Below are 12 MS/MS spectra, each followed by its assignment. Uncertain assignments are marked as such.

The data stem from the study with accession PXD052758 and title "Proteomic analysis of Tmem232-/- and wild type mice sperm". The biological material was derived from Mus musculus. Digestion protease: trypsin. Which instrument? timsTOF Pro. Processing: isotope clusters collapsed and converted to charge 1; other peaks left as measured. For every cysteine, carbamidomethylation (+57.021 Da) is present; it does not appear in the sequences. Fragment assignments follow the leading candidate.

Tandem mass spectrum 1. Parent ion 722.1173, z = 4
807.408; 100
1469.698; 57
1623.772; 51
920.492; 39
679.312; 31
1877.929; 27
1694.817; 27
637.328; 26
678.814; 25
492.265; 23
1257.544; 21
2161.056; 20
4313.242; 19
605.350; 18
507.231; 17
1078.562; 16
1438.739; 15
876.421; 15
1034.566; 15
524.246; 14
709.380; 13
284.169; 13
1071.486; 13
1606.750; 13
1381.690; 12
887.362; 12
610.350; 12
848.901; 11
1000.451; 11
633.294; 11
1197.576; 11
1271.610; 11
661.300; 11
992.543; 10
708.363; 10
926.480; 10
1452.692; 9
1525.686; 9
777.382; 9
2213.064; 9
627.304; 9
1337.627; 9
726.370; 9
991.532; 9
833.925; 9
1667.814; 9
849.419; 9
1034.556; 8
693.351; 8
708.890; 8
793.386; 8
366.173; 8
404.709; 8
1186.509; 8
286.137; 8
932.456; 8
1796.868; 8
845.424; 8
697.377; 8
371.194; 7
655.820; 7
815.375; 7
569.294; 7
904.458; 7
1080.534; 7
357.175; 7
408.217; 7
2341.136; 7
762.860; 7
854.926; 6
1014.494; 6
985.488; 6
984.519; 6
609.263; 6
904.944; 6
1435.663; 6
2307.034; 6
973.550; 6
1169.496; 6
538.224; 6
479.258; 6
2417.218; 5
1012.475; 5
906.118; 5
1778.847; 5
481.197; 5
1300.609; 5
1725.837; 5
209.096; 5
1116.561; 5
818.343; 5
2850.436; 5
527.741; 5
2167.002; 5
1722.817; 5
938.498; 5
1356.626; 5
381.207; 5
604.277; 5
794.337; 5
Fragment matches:
284.169,y2 +HK
492.265,y4 +HA
605.350,y5 +L
807.408,y7 +SD
920.492,y8 +L
991.532,y9 +A
1078.562,y10 +S
708.890,y14++
833.925,y16++ +D[+21.9819]L
1080.534,y21++
286.137,b3 +VAD
357.175,b4 +A
726.370,b8
1356.626,b14
678.814,b14++
1469.698,b15 +L
1623.772,b17 +PG
1694.817,b18 +A
904.458,b19++ +L
1197.576,b25++
2213.064,y22-H2O
637.328,b7-H2O
708.363,b8-H2O
1452.692,b15-NH3
1606.750,b17-NH3
1877.929,b20-NH3
371.194,int(ADAL)
679.312,b14++ M+1
992.543,y9 M+1
Best match: VADALANAAGHLDDLPGALSALSDLHAHK with a sodium ion in place of a proton (+21.982 Da) (unlocalised) (good)

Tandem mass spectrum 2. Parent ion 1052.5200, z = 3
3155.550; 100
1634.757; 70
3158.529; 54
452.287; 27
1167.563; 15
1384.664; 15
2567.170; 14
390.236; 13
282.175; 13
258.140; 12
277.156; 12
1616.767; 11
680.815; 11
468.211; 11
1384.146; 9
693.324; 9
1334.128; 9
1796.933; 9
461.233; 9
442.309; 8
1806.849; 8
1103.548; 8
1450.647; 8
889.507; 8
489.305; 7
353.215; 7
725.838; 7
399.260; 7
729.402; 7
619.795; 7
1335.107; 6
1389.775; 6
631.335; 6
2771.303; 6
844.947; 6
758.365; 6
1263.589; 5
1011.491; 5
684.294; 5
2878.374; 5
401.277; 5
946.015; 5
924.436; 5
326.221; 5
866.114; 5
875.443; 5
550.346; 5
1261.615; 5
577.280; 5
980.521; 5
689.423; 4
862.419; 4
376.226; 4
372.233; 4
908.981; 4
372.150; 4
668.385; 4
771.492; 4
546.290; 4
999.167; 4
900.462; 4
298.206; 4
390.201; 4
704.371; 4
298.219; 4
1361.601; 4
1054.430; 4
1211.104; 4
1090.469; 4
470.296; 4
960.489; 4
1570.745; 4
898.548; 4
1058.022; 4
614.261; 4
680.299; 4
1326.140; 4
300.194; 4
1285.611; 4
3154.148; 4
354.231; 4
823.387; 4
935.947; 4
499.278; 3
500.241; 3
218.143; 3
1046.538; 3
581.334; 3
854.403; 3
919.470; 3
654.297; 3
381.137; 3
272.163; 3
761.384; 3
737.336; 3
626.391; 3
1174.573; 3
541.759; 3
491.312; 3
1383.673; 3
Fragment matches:
461.233,y4
631.335,y6 +AV
1616.767,y15
1334.128,y25++
1383.673,y26++ +V
277.156,b2 +YL
390.236,b3 +I
489.305,b4 +V
689.423,b6 +VT
980.521,b9 +D[-18.0106]GH
1796.933,b16
372.233,b3-H2O
761.384,b14-H2O++
3155.550,precursor
Best match: YLIVVTD[-18.0106]GHPLEGYKEPCGGLEDAVNEAK (speculative); YLIVVTDGHPLE[-18.0106]GYKEPCGGLEDAVNEAK (speculative)
The site of the modification is ambiguous.

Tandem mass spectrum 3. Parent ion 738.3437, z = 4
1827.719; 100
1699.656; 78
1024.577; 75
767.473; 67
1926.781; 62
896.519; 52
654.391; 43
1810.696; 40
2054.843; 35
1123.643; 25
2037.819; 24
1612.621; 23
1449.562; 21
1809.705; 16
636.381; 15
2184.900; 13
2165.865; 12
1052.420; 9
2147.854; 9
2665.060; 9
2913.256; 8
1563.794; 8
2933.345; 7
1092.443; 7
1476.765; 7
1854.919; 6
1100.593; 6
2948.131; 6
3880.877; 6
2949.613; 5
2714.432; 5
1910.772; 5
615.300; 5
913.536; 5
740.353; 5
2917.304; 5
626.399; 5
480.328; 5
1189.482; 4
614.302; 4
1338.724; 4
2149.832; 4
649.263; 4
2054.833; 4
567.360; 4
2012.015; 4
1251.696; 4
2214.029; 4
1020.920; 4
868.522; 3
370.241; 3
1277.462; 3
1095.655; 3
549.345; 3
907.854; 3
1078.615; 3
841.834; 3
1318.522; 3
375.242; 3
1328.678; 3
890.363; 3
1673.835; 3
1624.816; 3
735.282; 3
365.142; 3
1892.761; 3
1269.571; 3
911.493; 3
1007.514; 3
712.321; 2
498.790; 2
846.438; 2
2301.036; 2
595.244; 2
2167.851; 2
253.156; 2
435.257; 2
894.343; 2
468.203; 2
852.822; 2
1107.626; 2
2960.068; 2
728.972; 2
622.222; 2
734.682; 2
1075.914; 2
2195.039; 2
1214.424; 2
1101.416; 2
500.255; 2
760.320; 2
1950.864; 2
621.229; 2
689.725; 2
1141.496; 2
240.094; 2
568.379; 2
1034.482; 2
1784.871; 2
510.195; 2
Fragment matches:
500.255,y4
614.302,y5 +N
1052.420,y8 +YCN[+0.9840]
1189.482,y9 +H
595.244,y9++
1318.522,y10 +E
1449.562,y11 +M
1612.621,y12 +Y
1699.656,y13 +S
1827.719,y14 +Q
1926.781,y15 +V
2054.843,y16 +Q
1092.443,y17++ +E
480.328,b4
567.360,b5 +S
654.391,b6 +S
767.473,b7 +I
896.519,b8 +E
1024.577,b9 +Q
1123.643,b10 +V
1251.696,b11 +Q
1338.724,b12 +S
1269.571,b21++
1809.705,y14-H2O
1810.696,y14-NH3
2037.819,y16-NH3
2165.865,y17-H2O
549.345,b5-H2O
636.381,b6-H2O
626.399,a6
868.522,a8
1095.655,a10
Best match: IRPISSIEQVQSYMEHYCN[+0.9840]NSTHR (good)

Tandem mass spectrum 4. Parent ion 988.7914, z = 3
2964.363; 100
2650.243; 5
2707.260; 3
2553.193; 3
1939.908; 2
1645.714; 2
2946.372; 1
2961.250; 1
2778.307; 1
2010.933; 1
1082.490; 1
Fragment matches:
1939.908,y21
2010.933,y22 +A
2553.193,y28
2650.243,y29 +P
2707.260,y30 +G
2778.307,y31 +A
1082.490,b13
2964.363,precursor
Best match: GEAGPP[+15.9949]GPAGFAGPP[+15.9949]GADGQP[+15.9949]GAKGEP[+15.9949]GDTGVK (speculative)

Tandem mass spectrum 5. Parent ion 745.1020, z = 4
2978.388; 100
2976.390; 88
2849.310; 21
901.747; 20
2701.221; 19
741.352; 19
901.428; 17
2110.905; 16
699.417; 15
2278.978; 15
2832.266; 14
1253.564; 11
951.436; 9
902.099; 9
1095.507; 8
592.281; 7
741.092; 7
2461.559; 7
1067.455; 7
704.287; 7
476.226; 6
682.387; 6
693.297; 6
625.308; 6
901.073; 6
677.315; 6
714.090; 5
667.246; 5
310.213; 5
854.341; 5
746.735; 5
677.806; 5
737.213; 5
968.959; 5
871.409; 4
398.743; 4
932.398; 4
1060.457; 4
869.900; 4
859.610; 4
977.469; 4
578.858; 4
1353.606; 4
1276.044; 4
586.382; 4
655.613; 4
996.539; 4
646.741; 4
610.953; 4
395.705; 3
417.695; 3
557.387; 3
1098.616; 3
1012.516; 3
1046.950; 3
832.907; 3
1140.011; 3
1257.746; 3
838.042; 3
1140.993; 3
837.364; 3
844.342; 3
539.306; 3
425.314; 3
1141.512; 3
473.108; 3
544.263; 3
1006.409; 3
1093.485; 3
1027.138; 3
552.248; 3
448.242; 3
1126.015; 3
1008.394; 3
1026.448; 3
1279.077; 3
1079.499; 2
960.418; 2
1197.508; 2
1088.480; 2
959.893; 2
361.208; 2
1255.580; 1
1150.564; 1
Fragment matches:
361.208,y3 +VDK
476.226,y4 +D
395.705,y7++ +DKA
2110.905,y18
2278.978,y20 +PA
1140.011,y20++
1253.564,y22++ +LN
901.428,y24+++ +PV
2849.310,y25 +F
699.417,b6
398.743,b7++ +P
1088.480,y10-NH3
1046.950,y18-H2O++
2832.266,y25-NH3
682.387,b6-NH3
310.213,int(PVL)
Best match: KFPVLNPATEEVICHVEEGDKADVDK, carrying a calcium ion in place of two protons (+37.947 Da) at an undetermined site (speculative)

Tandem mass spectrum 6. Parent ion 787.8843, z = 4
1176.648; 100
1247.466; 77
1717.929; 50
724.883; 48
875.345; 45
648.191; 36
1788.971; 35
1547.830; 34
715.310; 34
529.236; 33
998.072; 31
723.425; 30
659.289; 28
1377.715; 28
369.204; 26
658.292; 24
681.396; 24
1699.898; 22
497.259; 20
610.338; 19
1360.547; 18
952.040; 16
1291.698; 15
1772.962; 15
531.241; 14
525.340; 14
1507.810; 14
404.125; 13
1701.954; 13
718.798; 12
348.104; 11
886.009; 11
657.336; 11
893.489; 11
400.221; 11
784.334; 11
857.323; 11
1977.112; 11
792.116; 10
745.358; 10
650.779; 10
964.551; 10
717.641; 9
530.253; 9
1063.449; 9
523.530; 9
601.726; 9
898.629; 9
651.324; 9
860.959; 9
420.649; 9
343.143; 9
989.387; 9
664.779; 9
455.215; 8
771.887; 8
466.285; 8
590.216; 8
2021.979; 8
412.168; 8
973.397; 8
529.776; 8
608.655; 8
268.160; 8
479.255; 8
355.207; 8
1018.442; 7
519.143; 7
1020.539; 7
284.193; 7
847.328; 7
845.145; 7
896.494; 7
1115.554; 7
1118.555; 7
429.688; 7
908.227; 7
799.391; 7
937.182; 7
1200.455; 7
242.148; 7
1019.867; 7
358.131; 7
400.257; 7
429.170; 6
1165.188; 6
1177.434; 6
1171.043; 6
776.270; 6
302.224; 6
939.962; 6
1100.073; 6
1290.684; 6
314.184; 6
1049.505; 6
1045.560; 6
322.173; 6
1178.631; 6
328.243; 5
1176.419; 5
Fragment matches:
369.204,y3 +GHR
497.259,y4 +Q
610.338,y5 +L
723.425,y6 +L
964.551,y8 +LQ
1176.648,y10 +PD
1290.684,y11 +N
1377.715,y12 +S
724.883,y13++ +A
1547.830,y14 +V
1717.929,y16 +GL
1788.971,y17 +A
529.236,b5
658.292,b6 +E
715.310,b7 +G
875.345,b8 +C
1176.419,b11 +ADD
1247.466,b12 +A
1360.547,b13 +L
1699.898,y16-H2O
343.143,b3-H2O
412.168,b4-H2O
857.323,b8-H2O
771.887,precursor-CH4SO++++
242.148,int(LQ)
404.125,int(GCAD)
Best match: M[+15.9949]VNS[-18.0106]VEGCADDALAGLVASNPDLQLLQGHR (fair); M[+15.9949]VNSVE[-18.0106]GCADDALAGLVASNPDLQLLQGHR (speculative)
The site of the modification is ambiguous.

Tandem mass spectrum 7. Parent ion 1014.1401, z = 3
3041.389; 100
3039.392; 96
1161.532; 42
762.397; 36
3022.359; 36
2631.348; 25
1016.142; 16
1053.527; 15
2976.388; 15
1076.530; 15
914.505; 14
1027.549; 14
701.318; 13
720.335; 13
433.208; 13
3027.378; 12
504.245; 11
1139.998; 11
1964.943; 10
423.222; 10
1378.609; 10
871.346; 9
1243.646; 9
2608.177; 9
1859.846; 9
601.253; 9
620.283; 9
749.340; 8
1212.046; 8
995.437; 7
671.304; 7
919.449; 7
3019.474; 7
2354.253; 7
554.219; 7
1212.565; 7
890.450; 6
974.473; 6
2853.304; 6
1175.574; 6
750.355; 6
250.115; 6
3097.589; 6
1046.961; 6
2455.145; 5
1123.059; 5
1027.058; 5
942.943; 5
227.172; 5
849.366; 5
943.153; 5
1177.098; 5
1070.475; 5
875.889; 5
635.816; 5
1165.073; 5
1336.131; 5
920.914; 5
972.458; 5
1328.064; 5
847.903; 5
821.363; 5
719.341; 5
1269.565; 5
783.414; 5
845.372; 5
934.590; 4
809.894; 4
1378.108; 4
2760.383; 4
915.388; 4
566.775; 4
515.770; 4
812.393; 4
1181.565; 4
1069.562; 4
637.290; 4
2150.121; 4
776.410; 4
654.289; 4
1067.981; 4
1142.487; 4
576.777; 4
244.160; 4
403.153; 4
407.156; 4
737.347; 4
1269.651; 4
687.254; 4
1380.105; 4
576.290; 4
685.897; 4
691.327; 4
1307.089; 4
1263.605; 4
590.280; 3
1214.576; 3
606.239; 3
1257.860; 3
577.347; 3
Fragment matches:
423.222,y3 +FEK
762.397,y6 +PEL
890.450,y7 +Q
1053.527,y8 +Y
1161.532,y20++
1212.046,y21++ +T
2608.177,y23 +AN
1378.108,y24++ +M[+15.9949]
433.208,b4
504.245,b5 +A
719.341,b7 +NT
1378.609,b14
749.340,y12-H2O++
601.253,b6-NH3
701.318,b7-H2O
Best match: VSVM[+15.9949]ANTPSGPVEAFDFAEYQPELFEK with a sodium ion in place of a proton (+21.982 Da) (unlocalised) (tentative)

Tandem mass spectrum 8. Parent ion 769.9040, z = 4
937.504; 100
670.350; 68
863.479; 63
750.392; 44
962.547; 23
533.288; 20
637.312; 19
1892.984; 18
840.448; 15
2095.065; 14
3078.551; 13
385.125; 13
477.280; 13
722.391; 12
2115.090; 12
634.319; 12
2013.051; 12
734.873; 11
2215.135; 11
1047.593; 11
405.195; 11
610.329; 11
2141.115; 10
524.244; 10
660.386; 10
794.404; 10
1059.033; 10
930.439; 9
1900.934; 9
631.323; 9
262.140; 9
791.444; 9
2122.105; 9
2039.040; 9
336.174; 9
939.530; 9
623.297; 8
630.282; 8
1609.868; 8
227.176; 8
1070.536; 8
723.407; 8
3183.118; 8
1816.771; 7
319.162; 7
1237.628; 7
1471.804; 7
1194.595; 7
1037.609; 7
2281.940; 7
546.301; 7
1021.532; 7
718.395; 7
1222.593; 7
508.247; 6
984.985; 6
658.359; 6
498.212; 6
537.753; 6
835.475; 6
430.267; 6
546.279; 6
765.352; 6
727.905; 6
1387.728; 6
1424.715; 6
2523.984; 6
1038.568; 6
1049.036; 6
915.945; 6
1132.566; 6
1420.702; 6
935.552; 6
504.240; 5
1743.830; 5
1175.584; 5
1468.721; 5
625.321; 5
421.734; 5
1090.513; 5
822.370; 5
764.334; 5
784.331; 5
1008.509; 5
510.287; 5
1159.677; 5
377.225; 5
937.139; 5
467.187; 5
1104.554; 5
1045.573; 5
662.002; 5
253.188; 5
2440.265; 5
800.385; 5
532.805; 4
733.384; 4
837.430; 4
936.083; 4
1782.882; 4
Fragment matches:
262.140,y2 +DK
533.288,y5 +ASL
670.350,y6 +H
840.448,y8 +AV
937.504,y9 +P
1038.568,y10 +T
1468.721,y14
734.873,y14++
1900.934,y18
634.319,y18+++
2115.090,y20 +TL
2440.265,y23 +LLV
253.188,b2 +[+26.0157]-LL
477.280,b4 +SH
637.312,b5 +C
319.162,b5++
750.392,b6 +L
863.479,b7 +L
962.547,b8 +V
1471.804,b13
631.323,b17+++
2039.040,b18 +F
1070.536,b19++ +T
1021.532,y10-NH3
794.404,y15-H2O++
1049.036,y20-H2O++
1045.573,b9-H2O
2122.105,b19-H2O
227.176,int(LL)
385.125,int(SHC)
498.212,int(LSHC)
Best match: [+26.0157]-LLSHCLLVTLASHHPADFTPAVHASLDK (fair)

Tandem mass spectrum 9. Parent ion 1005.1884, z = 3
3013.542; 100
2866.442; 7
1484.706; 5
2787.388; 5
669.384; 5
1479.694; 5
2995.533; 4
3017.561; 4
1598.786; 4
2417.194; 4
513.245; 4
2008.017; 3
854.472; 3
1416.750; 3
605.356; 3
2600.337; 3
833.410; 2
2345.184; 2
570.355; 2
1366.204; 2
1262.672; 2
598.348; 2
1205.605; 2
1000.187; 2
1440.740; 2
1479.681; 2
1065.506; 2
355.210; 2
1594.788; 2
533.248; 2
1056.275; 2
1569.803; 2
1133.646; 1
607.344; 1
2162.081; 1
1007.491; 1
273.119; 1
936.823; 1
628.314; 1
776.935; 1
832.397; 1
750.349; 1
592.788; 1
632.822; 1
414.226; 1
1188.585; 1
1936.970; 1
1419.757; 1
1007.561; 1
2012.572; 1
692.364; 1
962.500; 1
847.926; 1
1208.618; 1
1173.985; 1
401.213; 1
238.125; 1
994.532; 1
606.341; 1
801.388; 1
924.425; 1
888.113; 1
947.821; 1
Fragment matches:
355.210,y3 +AHK
605.356,y5 +LH
1262.672,y12
1416.750,y14 +PG
2345.184,y23
1208.618,y24++ +A
2600.337,y26 +AL
598.348,b6
669.384,b7 +A
854.472,b9 +NA
1484.706,b15
847.926,b17++ +LP
238.125,y4-NH3++
1007.491,y19-H2O++
3013.542,precursor
Best match: KVADALANAAGHLDDLPGALSALSDLHAHK plus a sodium ion in place of a proton (+21.982 Da), site not determined (tentative)

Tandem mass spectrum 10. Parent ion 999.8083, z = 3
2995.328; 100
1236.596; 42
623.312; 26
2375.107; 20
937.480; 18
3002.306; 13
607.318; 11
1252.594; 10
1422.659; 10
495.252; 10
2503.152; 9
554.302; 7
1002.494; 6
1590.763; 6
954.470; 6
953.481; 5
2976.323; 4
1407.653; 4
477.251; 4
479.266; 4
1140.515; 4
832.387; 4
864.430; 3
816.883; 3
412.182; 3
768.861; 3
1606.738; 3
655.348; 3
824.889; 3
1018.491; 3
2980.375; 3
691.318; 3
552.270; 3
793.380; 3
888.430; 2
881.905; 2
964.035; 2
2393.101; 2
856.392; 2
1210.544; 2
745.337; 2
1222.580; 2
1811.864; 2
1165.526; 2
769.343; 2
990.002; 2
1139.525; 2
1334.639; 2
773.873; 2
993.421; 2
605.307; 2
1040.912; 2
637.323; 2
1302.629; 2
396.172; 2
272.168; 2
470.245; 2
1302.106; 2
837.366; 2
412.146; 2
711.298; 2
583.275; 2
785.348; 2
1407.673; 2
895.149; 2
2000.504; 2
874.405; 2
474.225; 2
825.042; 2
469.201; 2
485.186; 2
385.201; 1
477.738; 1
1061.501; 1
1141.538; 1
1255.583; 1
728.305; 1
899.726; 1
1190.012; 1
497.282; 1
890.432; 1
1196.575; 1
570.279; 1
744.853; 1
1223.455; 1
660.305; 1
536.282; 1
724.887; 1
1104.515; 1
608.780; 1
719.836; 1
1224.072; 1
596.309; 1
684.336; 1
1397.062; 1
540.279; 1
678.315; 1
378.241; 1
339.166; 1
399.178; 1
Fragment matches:
272.168,y2 +PR
497.282,y5 +PAG
554.302,y6 +G
655.348,y7 +T
937.480,y10 +PGQ
1236.596,y13 +P[+15.9949]GE
1422.659,y15 +GE
1590.763,y17 +PA
2375.107,y25
2503.152,y27 +GA
495.252,b6
552.270,b7 +G
623.312,b8 +A
793.380,b10 +P[+15.9949]G
890.432,b11 +P
1018.491,b12 +Q
1222.580,b14 +GF
1407.673,b16 +QG
477.251,b6-H2O
605.307,b8-H2O
339.166,int(PP[+15.9949]GA)
412.182,int(EPGQ)
Best match: GPP[+15.9949]GAVGAP[+15.9949]GPQGFQGPAGEP[+15.9949]GEPGQTGPAGPR (speculative); GPP[+15.9949]GAVGAP[+15.9949]GPQGFQGPAGEPGEP[+15.9949]GQTGPAGPR (speculative)
The site of the modification is ambiguous.

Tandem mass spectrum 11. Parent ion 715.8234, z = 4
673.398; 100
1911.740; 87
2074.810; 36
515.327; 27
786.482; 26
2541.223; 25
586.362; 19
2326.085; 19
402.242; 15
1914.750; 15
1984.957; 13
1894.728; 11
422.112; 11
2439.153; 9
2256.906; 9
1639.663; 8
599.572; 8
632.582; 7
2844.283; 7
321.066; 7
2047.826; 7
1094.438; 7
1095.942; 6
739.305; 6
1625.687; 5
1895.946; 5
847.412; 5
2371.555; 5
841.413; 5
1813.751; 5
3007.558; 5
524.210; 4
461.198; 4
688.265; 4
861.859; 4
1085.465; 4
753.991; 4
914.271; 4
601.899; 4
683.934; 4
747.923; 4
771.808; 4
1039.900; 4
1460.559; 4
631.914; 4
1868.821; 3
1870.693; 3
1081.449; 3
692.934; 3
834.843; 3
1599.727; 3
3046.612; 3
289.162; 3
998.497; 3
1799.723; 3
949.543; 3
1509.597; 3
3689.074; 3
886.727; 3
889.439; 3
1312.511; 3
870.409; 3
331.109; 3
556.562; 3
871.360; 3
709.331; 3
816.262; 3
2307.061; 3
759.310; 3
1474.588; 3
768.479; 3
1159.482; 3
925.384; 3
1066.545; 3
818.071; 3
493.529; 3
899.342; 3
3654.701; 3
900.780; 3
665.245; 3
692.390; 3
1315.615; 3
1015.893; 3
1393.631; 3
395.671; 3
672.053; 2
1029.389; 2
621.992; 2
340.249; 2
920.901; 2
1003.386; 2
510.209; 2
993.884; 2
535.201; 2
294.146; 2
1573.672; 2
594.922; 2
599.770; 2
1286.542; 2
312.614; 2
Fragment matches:
289.162,y2 +NR
402.242,y3 +L
515.327,y4 +I
586.362,y5 +A
673.398,y6 +S
786.482,y7 +L
949.543,y8 +Y
2326.085,y19
2439.153,y20 +L
847.412,y21+++ +T
321.066,b2 +CC
422.112,b3 +T
535.201,b4 +L
914.271,b7 +PE[+37.9469]D
1911.740,b15
2074.810,b16 +Y
1094.438,b17++ +L
1286.542,b21++
768.479,y7-H2O
1894.728,b15-NH3
1029.389,b16-NH3++
2256.906,b18-H2O
Best match: CCTLPEDQRLPCVEDYLSAILNR and a calcium ion in place of two protons (+37.947 Da), position not fixed by the fragments (good)

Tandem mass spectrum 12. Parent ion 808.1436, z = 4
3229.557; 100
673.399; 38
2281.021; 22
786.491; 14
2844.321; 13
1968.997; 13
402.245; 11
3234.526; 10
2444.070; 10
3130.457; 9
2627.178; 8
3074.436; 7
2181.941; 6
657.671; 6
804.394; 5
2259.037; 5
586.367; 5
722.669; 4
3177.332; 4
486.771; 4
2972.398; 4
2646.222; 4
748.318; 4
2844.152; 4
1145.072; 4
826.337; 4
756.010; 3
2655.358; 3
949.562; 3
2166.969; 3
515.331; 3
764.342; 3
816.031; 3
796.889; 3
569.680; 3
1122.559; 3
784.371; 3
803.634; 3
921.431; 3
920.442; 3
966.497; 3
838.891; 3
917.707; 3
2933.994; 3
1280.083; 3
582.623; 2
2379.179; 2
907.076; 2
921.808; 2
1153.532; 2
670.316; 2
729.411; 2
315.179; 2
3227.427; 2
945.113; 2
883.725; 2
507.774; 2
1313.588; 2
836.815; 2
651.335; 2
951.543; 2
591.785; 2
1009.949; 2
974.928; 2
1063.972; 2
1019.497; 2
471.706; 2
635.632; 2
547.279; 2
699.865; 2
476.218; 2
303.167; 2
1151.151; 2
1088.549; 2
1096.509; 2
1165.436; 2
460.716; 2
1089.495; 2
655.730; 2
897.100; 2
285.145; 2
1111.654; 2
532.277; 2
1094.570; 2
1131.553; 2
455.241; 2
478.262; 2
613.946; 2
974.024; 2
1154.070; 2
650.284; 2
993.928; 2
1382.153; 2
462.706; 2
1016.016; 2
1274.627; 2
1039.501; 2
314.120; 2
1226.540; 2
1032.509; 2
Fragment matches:
402.245,y3 +LNR
515.331,y4 +I
586.367,y5 +A
673.399,y6 +S
786.491,y7 +L
949.562,y8 +Y
1968.997,y16
2844.321,y23
2972.398,y24 +K
3130.457,y26 +GT
920.442,b8
460.716,b8++
722.669,b18+++
2281.021,b19 +D
2444.070,b20 +Y
764.342,b13-H2O++
2627.178,b22-NH3
1313.588,b22-H2O++
803.634,precursor-H2O++++
3229.557,precursor
Best match: VGTKCCTLPEDQRLPCVEDYLSAILNR + a sodium ion in place of a proton (+21.982 Da) (site open) (tentative)